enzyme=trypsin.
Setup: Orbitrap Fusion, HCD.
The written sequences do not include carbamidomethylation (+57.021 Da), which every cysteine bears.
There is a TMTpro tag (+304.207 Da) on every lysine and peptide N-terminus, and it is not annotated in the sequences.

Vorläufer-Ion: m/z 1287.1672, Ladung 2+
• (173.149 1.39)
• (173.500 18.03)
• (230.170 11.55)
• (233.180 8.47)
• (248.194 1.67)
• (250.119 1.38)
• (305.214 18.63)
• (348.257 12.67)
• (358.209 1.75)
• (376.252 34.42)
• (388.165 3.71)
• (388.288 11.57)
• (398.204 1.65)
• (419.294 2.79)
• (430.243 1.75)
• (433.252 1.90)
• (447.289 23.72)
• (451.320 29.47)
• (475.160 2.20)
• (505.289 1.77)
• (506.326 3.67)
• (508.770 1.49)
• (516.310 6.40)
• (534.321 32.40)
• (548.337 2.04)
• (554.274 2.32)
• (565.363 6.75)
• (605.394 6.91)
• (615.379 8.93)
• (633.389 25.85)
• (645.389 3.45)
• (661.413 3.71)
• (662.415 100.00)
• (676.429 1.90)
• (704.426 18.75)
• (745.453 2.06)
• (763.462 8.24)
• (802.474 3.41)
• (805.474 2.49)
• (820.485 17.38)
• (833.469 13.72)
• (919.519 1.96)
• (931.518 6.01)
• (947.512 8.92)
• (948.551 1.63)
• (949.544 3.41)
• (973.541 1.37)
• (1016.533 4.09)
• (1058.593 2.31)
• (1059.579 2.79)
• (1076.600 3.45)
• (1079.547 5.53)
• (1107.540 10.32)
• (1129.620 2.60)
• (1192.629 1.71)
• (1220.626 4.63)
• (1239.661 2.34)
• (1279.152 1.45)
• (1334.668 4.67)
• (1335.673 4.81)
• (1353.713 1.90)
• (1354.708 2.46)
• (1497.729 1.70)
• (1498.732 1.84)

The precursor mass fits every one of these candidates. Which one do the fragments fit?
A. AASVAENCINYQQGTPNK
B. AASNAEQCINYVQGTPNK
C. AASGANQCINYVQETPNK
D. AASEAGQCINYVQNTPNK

A = AASVAENCINYQQGTPNK.

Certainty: 99%
What each peak is: y1 +K 451.32; y2 +N 565.36; y3 +P 662.42; y4 +T 763.46; y5 +G 820.49; y6 +Q 948.55; y7 +Q 1076.60; y8 +Y 1239.66; y9 +N 1353.71; b1 +A 376.25; b2 +A 447.29; b3 +S 534.32; b4 +V 633.39; b5 +A 704.43; b6 +E 833.47; b7 +N 947.51; b8 +C 1107.54; b9 +I 1220.63; b10 +N 1334.67; b11 +Y 1497.73; y2-NH3 548.34; y3-NH3 645.39; y4-H2O 745.45; y5-H2O 802.47; y6-NH3 931.52; y7-H2O 1058.59; y7-NH3 1059.58; b3-H2O 516.31; b4-H2O 615.38; a1 348.26; a2 419.29; a3 506.33; a4 605.39; a5 676.43; a6 805.47; a7 919.52; a8 1079.55; a9 1192.63; int. NCI 388.17; int. AENC 475.16; tag ion 305.21; b10 isotope 1335.67; y9 isotope 1354.71; b11 isotope 1498.73